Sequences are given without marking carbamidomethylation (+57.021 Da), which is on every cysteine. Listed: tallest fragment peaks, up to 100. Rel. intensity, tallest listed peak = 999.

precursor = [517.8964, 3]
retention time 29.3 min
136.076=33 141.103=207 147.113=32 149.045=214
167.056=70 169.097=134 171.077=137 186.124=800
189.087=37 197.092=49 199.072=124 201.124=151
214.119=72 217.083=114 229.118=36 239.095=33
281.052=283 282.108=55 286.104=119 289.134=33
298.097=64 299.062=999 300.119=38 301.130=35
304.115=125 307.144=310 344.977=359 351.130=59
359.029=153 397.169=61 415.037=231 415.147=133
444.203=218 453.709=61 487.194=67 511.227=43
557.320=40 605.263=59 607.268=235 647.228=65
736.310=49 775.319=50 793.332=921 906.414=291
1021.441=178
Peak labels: 147.113 = y1, 307.144 = y2, 444.203 = y3, 607.268 = y4, 736.310 = y5, 793.332 = y6, 397.169 = y6++, 906.414 = y7, 453.709 = y7++, 1021.441 = y8, 511.227 = y8++, 605.263 = y10++, 214.119 = b2, 289.134 = y2-H2O, 775.319 = y6-H2O, 197.092 = b2-NH3, 186.124 = a2, 171.077 = int. ST-H2O, 189.087 = int. ST, 199.072 = int. ES-H2O, 201.124 = int. VE-CO, 217.083 = int. ES, 229.118 = int. VE, 286.104 = int. STD-H2O, 298.097 = int. HC, 301.130 = int. YH, 304.115 = int. STD, 487.194 = int. GEYH, 136.076 = Y immonium
ID: NVESTDIGEYHCK [0.99]
Modifications: only the fixed ones
Formula: C64H98N18O25S
Calculated monoisotopic mass: 1550.6671 Da
Backbone bonds with an ion: 10 of 12
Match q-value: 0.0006
Protein's organism: Mus musculus
Observed mass: 1550.667 Da
Cleavage: one end was not made by the enzyme
Residues whose order the peaks leave open: N1-V2, S4-T5

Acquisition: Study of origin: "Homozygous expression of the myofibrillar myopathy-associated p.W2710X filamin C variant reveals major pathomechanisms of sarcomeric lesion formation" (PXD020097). Source organism: Mus musculus. Experimental condition: material: soleus muscle fiber sarcoplasm, laser-microdissected; extract: tryptic digest. Peptides were produced with trypsin as the protease. Mass spectrometer used: Q Exactive.